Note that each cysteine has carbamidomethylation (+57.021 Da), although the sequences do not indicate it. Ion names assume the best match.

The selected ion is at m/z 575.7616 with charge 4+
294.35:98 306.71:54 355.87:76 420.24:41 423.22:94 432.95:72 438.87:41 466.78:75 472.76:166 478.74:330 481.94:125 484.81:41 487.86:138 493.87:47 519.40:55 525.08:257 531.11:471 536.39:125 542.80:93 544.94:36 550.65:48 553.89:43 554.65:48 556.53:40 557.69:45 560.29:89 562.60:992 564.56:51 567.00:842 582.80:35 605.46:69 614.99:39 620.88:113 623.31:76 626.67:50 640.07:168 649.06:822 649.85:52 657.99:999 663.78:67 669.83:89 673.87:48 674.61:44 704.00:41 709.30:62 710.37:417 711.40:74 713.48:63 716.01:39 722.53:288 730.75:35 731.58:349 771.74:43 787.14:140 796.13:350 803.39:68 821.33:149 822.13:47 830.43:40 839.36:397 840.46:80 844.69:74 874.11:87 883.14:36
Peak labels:
| m/z | ion |
|---|---|
| 294.35 | y2 |
| 423.22 | y3 |
| 536.39 | y4 |
| 623.31 | y5 |
| 710.37 | y6 |
| 731.58 | b12^2+ |
| 796.13 | b13^2+ |
| 531.11 | b13^3+ |
| 560.29 | b14^3+ |
| 669.83 | b17^3+ |
| 821.33 | y7-H2O |
| 722.53 | b12-H2O^2+ |
| 787.14 | b13-H2O^2+ |
| 874.11 | b15-H2O^2+ |
| 657.99 | b11^2+ or y16^3+ |
| 839.36 | y7 or b14^2+ |
| 711.40 | y6 iso1 |
| 822.13 | y7-H2O iso1 |
Hits:
  ELSHS[Phospho]PPRENSFESSLEFK, probability 0.75
  ELSHSPPRENS[Phospho]FESSLEFK, probability 0.15
  ELS[Phospho]HSPPRENSFESSLEFK, probability 0.10
Localization is not certain.
From protein: Serine/arginine repetitive matrix protein 2 (Srrm2, Q8BTI8)
Location: 1274-1292
Species: Mus musculus

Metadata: The analysed material came from Mus musculus. Sample conditions: material: secondary neurospheres (neural stem cells). Enzyme used for proteolysis: trypsin. Which instrument? LTQ Orbitrap. Fragment tolerance: 0.5 m/z.